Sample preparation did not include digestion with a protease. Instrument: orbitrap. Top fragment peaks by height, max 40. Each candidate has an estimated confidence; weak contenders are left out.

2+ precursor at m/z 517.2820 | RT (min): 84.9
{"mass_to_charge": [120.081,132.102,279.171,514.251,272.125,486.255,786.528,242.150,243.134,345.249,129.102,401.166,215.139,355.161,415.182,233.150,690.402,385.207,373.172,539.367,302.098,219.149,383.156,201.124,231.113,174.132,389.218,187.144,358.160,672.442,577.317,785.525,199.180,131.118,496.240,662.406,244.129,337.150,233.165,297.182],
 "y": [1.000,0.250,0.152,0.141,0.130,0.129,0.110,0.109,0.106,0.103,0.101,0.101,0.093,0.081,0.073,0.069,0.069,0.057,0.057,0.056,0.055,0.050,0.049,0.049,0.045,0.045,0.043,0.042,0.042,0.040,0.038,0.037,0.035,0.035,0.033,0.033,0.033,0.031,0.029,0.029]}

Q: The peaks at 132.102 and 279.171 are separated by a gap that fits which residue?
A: The step is 147.069; phenylalanine (F) has residue mass 147.068 and matches it.

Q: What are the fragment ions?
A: 132.102 (y1); 279.171 (y2); 243.134 (b2); 358.160 (b3); 415.182 (b4); 514.251 (b5); 389.218 (y3-H2O); 496.240 (b5-H2O); 215.139 (a2); 486.255 (a5); 242.150 (internal LQ); 272.125 (internal DGV); 302.098 (internal EDG); 385.207 (internal DGVL); 401.166 (internal EDGV); 120.081 (Imm-F)

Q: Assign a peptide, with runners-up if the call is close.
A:
* IEDGVLQFL - 99%

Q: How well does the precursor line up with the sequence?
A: The m/z calculates to 517.2819, so the error is +0.3 ppm.

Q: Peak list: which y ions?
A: y1 and y2.

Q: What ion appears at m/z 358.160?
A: That peak, m/z 358.160, is b3: the first 3 residues (IED), charge 1+.